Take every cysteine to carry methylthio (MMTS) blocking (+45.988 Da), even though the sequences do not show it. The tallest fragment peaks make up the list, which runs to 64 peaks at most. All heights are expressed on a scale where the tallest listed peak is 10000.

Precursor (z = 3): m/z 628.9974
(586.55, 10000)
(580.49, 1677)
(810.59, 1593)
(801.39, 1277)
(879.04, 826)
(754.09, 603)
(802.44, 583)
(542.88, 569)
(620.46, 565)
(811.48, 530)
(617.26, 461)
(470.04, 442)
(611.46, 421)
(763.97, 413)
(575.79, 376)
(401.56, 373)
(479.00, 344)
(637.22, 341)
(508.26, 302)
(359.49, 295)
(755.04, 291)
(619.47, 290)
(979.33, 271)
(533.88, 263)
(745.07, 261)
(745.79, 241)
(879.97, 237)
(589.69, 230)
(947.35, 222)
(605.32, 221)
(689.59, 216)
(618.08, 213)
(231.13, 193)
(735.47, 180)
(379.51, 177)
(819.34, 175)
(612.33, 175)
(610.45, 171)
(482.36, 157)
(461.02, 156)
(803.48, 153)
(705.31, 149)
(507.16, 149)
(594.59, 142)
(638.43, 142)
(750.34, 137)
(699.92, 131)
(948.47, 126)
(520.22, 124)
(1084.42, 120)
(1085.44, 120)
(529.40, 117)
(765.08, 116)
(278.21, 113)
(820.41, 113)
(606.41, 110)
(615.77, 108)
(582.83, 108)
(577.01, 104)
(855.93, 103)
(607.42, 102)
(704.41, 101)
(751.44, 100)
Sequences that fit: {"KHLEINPDHPVMDALR": 0.99}
Chemical formula: C82H133N25O24S
Precursor error: +1.5 ppm
Explained intensity: 67%
Bonds covered: 9 of 15
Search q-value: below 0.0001
Measured neutral mass: 1883.970 Da
Stretches of unproven order: I5-N6, P7-D8, P10-V11, M12-D13, A14-R16
Annotated peaks:
| m/z | ion |
|---|---|
| 586.55 | y15^3+ |
| 580.49 | y15-18^3+ |
| 810.59 | y14^2+ |
| 801.39 | y7 |
| 879.04 | y15^2+ |
| 754.09 | y13^2+ |
| 802.44 | y7 isotope |
| 542.88 | b9^2+ |
| 470.04 | y8^2+ |
| 763.97 | b13^2+ |
| 575.79 | y10^2+ |
| 508.26 | b4 |
| 947.35 | b8 |
| 605.32 | y5 |
| 689.59 | y12^2+ |
| 948.47 | b8 isotope |
| 606.41 | y5 isotope |

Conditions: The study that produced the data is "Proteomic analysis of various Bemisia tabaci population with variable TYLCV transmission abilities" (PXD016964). The sample derives from Bemisia tabaci. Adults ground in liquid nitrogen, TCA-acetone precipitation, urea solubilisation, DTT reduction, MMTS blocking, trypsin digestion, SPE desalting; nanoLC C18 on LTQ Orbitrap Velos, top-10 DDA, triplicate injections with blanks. Experimental condition: material: whole adult insects; medium: cotton seedlings. Peptides were generated by digestion with trypsin. Data were collected on LTQ Orbitrap Velos. Fragment m/z values are accurate only to about 0.5.